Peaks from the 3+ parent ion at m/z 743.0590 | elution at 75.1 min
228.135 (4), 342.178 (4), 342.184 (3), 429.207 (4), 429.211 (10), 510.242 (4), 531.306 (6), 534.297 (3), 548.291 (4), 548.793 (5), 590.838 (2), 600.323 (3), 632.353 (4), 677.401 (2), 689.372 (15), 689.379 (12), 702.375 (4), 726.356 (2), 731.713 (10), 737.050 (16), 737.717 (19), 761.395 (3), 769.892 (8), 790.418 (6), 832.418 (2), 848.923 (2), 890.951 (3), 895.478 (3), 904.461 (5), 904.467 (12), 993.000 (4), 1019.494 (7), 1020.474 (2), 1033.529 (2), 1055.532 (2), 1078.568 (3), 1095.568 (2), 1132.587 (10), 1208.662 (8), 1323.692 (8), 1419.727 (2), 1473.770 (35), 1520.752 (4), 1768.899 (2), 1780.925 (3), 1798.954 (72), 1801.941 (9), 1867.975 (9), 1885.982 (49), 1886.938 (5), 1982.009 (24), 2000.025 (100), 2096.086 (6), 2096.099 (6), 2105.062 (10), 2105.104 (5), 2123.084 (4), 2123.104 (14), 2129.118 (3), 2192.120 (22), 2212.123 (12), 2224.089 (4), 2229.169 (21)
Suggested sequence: NLNSPNLDKVIDNTGTWGIR (prob. 99%)
Modifications: none
Elemental formula: C96H155N29O32
Precursor mass error: +7.1 ppm
Measured neutral mass: 2226.155 Da
Order not fixed by the main ion series: N1-L2, P5-V10, W17-R20
Fragment ions: y4 at 531.306; y5 at 632.353; y6 at 689.372; y7 at 790.418; y8 at 904.461; y9 at 1019.494; y9^2 at 510.242; y10 at 1132.587; y16 at 1798.954; y17 at 1885.982; y18 at 2000.025; b2 at 228.135; b3 at 342.178; b4 at 429.211; b10 at 1095.568; b10^2 at 548.291; b11 at 1208.662; b12 at 1323.692; b14^2 at 769.892; b16^2 at 848.923; y16-H2O at 1780.925; y17-H2O at 1867.975; y18-H2O at 1982.009; y19-NH3 at 2096.086; b10-NH3 at 1078.568; b13-H2O at 1419.727; b14-H2O at 1520.752; b14-NH3^2 at 761.395; p-H2O^3 at 737.050

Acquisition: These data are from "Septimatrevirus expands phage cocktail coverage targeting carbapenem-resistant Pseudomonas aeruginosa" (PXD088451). Peptides were generated by digestion with trypsin. The spectra were recorded on timsTOF HT.